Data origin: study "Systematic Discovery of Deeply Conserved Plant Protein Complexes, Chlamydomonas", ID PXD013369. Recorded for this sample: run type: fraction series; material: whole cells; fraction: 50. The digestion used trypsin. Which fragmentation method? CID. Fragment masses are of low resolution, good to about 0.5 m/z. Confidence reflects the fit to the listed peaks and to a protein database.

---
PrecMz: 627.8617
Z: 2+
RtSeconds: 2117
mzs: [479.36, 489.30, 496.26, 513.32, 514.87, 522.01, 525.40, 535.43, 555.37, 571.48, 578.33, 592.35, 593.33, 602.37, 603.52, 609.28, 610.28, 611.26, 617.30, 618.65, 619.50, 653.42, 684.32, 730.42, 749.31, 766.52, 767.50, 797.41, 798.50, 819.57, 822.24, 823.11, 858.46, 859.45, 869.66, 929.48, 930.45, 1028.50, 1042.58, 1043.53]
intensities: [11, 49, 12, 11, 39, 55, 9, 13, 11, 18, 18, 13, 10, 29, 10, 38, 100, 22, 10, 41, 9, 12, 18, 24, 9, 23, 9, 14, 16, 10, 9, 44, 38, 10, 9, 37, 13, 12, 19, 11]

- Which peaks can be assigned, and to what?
  489.30 → y4
522.01 → y9++
525.40 → b5
571.48 → y10++
602.37 → y5
603.52 → y5 iso1
618.65 → parent-H2O++
653.42 → b6
730.42 → y6
766.52 → b7
767.50 → b7 iso1
858.46 → y7
859.45 → y7 iso1
929.48 → y8
930.45 → y8 iso1
1042.58 → y9
1043.53 → y9 iso1

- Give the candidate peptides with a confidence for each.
  LVIAQQLGQER [99%]

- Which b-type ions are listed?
  b5, b6 and b7.

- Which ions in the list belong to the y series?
  y4, y5, y6, y7, y8, y9 and y10.

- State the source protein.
  Uncharacterized protein (CHLRE_07g324000v5, A0A2K3DJ82), residues 1763 to 1773.